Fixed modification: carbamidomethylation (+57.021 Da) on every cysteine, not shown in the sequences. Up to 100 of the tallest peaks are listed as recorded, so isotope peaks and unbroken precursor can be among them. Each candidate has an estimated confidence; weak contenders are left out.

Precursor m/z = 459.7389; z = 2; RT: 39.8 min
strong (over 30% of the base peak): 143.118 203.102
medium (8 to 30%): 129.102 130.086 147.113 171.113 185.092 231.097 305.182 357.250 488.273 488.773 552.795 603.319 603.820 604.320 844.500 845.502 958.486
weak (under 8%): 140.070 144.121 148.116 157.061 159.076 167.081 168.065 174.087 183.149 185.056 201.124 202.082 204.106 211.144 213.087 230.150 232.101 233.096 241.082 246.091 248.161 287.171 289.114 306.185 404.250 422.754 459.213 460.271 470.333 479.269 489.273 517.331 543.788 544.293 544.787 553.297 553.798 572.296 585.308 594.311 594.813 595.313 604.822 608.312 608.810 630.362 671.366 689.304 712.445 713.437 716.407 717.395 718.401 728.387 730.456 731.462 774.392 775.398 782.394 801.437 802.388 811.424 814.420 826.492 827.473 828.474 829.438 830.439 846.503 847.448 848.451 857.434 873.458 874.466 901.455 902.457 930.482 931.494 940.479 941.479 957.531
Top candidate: SNSCLPIK, probability 99%
Modifications: only the fixed ones
Elemental formula: C38H67N11O13S
Precursor mass error: -0.9 ppm
Bonds covered: 5 of 7
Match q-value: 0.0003
Source protein: Zinc finger protein 77-like (LOC113497930, A0A7E5VZM4)
Species: Trichoplusia ni
Fragment ions: 147.113: y1; 130.086: y1-NH3; 129.102: y1-H2O; 357.250: y3; 717.395: y6; 202.082: b2; 289.114: b3; 718.401: y6 isotope; 470.333: y4; 185.056: b2-NH3; 630.362: y5; 148.116: y1 isotope; 174.087: a2

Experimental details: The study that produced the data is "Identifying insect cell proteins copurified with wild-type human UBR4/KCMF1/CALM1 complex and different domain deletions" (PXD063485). Sample: Trichoplusia ni. Sample conditions: strain: High Five cells; material: purified recombinant human UBR4/KCMF1/CALM1 complex with copurified insect proteins; extract: HisTrap affinity and size-exclusion purification. Enzyme: trypsin. Setup: Orbitrap Exploris 480, HCD.